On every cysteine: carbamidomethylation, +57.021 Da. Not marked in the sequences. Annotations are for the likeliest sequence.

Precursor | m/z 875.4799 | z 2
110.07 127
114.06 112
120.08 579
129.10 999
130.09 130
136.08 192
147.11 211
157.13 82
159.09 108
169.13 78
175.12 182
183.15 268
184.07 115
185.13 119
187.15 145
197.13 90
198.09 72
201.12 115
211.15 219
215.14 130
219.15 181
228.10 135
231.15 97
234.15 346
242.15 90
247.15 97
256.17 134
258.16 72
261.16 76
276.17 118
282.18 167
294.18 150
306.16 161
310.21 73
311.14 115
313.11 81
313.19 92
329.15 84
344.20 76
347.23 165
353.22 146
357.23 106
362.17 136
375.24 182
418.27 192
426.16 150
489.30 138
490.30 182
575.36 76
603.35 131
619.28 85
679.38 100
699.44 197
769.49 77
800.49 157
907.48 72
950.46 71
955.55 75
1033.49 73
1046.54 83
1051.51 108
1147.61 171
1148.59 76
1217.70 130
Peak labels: 120.08 imm F, 129.10 y1-18, 130.09 y1-17, 147.11 y1, 234.15 y2, 256.17 internal LAA, 258.16 b2-18, 276.17 b2, 282.18 internal PLA, 347.23 y3, 353.22 internal PLAA, 357.23 b3-18, 362.17 internal FVD, 375.24 b3, 418.27 y4, 489.30 y5, 575.36 a5, 603.35 b5, 699.44 y7, 800.49 y8, 950.46 b8, 1033.49 b9-18, 1046.54 y10, 1051.51 b9, 1147.61 y11, 1148.59 b10
Proposed peptides:
* KFVDITMDTPLAALSK (0.99)
Modifications: none | Formula: C79H132N18O24S | Intensity explained: 52% | Cleavages seen: 12 of 15 | Protein match: Cystathionine beta-synthase (NCU08216, Q7S3M7) | Residues: 474-489 | Neutral mass: 1748.945 Da | Residues whose order the peaks leave open: K1-F2, D4-I5, M7-D8

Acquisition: Organism: Neurospora crassa. Sample conditions: strain: FGSC 2489; genotype: wild type; medium: Vogel's salts, pre-grown on 2% sucrose; treatment: cellobiose; dose: 0.5%; time: 2 minute. The sample was digested using trypsin. The instrument used was Q Exactive.